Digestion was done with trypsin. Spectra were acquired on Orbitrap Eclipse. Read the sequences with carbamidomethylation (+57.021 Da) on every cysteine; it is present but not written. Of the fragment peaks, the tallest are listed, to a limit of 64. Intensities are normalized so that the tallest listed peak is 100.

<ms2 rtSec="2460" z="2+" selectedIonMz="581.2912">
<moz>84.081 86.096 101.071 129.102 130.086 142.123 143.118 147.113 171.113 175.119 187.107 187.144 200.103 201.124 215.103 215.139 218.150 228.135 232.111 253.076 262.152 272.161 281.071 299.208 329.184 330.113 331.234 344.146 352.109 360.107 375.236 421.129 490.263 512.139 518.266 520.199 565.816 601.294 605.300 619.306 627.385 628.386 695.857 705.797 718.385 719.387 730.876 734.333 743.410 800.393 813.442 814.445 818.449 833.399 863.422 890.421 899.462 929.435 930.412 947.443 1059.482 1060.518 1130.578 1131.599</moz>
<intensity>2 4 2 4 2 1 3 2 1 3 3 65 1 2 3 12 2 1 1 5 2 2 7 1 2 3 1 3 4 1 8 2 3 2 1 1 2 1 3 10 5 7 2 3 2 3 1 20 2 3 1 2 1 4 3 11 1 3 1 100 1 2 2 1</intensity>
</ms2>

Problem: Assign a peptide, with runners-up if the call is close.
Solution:
- TLGGVDEDLSR [99%]

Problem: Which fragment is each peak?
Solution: L/I immonium (86.10), internal-LG-CO (143.12), internal-LG (171.11), y1 (175.12), internal-VD-CO (187.11), a2 (187.14), internal-LS (201.12), internal-VD (215.10), b2 (215.14), internal-LGG (228.14), y2 (262.15), b3 (272.16), b4 (329.18), internal-VDE (344.15), internal-DED (360.11), y3 (375.24), y4 (490.26), y5-H2O (601.29), y5 (619.31), y6 (734.33), y7 (833.40), y8 (890.42), y9-H2O (929.44), y9-NH3 (930.41), y9 (947.44)

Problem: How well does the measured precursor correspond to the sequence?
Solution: The theoretical value, m/z 581.2909, yields a relative error of +0.4 ppm.

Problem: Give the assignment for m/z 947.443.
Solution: At m/z 947.443 the ion is y9, which denotes the last 9 residues (GGVDEDLSR), charge 1+.

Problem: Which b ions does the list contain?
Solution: b2, b3 and b4.